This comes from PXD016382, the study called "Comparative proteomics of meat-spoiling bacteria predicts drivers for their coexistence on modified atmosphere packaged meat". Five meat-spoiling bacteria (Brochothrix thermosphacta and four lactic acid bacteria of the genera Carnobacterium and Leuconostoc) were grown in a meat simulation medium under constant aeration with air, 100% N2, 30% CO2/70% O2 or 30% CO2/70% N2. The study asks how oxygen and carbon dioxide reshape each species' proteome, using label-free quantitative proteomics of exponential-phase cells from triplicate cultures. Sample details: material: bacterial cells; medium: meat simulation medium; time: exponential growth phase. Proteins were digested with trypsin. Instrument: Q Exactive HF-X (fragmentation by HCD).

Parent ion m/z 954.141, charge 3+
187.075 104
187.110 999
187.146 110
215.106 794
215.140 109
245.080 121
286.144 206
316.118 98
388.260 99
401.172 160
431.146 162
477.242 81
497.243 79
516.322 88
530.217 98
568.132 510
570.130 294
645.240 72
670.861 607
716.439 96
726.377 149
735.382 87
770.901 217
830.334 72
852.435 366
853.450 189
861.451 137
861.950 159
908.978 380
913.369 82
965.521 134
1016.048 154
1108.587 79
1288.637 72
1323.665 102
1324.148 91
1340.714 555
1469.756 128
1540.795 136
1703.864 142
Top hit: DVADEDGQTIIYAEPENFHTVQGALK 99%
PTMs: none
Elemental formula: C125H190N32O45
Theoretical neutral mass: 2859.3563 Da
Share of listed intensity explained: 82%
Bonds covered: 15 of 25
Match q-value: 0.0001
Protein match: Probable transcriptional regulatory protein CKN69_03270 (CKN69_03270, A0A2R7ZQM6)
Protein's organism: Carnobacterium divergens
Measured neutral mass: 2859.401 Da
Order not fixed by the main ion series: D1-V2, G7-Q8, P15-H19, T20-V21, G23-K26
Peaks accounted for:
m/z 187.08: AD internal
m/z 187.11: a2
m/z 187.15: TI-CO internal
m/z 215.11: b2
m/z 215.14: TI internal
m/z 245.08: DE internal
m/z 286.14: b3
m/z 316.12: ADE internal
m/z 388.26: y4
m/z 401.17: b4
m/z 431.15: ADED internal
m/z 477.24: IYAE internal
m/z 516.32: y5
m/z 530.22: b5
m/z 645.24: b6
m/z 670.86: y12++
m/z 716.44: y7
m/z 726.38: y13-H2O++
m/z 735.38: y13++
m/z 770.90: y14++
m/z 830.33: b8
m/z 852.44: y15++
m/z 908.98: y16++
m/z 913.37: b9-H2O
m/z 965.52: y17++
m/z 1016.05: y18++
m/z 1108.59: y20++
m/z 1323.67: y24++
m/z 1340.71: y12
m/z 1469.76: y13
m/z 1540.80: y14
m/z 1703.86: y15